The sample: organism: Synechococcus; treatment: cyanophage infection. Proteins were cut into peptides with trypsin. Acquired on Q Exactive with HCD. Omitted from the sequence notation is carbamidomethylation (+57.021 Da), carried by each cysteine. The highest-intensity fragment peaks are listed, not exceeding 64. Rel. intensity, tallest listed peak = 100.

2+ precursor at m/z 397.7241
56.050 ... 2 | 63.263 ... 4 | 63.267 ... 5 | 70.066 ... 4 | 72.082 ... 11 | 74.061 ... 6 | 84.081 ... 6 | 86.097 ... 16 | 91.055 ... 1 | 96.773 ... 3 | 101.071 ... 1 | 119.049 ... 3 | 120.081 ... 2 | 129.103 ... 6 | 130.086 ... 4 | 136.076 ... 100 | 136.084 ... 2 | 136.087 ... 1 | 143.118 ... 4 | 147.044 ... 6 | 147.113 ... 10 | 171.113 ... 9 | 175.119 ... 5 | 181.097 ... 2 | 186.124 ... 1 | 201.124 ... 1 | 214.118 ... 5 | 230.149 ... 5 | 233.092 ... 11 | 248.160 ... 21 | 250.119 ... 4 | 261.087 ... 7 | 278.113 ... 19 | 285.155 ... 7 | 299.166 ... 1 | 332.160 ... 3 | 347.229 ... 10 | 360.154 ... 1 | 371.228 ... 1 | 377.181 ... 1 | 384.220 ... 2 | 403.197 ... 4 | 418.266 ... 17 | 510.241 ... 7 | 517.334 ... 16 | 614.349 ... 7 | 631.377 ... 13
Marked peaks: 147.113 [y1] | 248.160 [y2] | 347.229 [y3] | 418.266 [y4] | 517.334 [y5] | 631.377 [y6] | 278.113 [b2] | 377.181 [b3] | 129.103 [y1-H2O] | 130.086 [y1-NH3] | 230.149 [y2-H2O] | 201.124 [y4-NH3(2+)] | 614.349 [y6-NH3] | 261.087 [b2-NH3] | 360.154 [b3-NH3] | 250.119 [a2] | 143.118 [int(VA-CO)] | 171.113 [int(VA)] | 186.124 [int(NV-CO)] | 214.118 [int(NV)] | 285.155 [int(NVA)] | 371.228 [int(VAVT)] | 72.082 [Imm-V] | 74.061 [Imm-T] | 84.081 [Imm-K-NH3] | 136.076 [Imm-Y]
Sequences that fit:
#1 YNVAVTK (99%)
Elemental formula: C36H59N9O11; Theoretical neutral mass: 793.4334 Da; Precursor error: +0.3 ppm; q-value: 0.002; Precursor neutral mass: 793.434 Da